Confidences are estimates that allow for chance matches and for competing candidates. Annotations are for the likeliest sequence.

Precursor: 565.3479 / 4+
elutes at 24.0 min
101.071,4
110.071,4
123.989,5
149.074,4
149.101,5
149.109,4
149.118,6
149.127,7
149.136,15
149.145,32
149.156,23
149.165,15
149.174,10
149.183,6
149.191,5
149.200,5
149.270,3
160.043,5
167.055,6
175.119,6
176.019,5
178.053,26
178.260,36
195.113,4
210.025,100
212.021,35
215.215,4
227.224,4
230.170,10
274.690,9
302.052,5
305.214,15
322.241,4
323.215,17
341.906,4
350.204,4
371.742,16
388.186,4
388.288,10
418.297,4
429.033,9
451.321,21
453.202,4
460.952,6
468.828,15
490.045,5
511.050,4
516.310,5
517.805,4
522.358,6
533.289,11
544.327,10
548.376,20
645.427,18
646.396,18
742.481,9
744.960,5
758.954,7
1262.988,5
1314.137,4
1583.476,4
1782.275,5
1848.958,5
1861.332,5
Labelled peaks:
| m/z | ion |
|---|---|
| 451.321 | y1 +K[TMTpro] |
| 548.376 | y2 +P |
| 274.690 | y2(2+) |
| 645.427 | y3 +P |
| 323.215 | y3(2+) |
| 742.481 | y4 +P |
| 371.742 | y4(2+) |
| 468.828 | b3(2+) +AK[TMTpro]K[TMTpro] |
| 646.396 | b6(2+) +PEE |
| 758.954 | b8(2+) +PQ |
| 453.202 | int. PEEP |
| 101.071 | Imm-Q |
| 305.214 | intact tag |
Proposed sequence: AK[TMTpro]K[TMTpro]PEEPQPPPK[TMTpro]
Match confidence: firm
Competing matches: none
Molecular formula: C85[13C]21H175N19[15N]6O27; Calculated monoisotopic mass: 2257.3616 Da; Matched intensity: 25%; Protein match: Titin (Ttn, A2ASS6); Location: 12763-12774; Species: Mus musculus; Neutral mass: 2257.362 Da; Order taken from the database: A1-K3, P4-E6, P7-Q8

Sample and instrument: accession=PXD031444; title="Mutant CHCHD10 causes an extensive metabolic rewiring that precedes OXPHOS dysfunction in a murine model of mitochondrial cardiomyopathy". The biological material was derived from Mus musculus. The sample: material: heart. Digestion enzyme: trypsin. These are HCD spectra acquired on Orbitrap Fusion Lumos.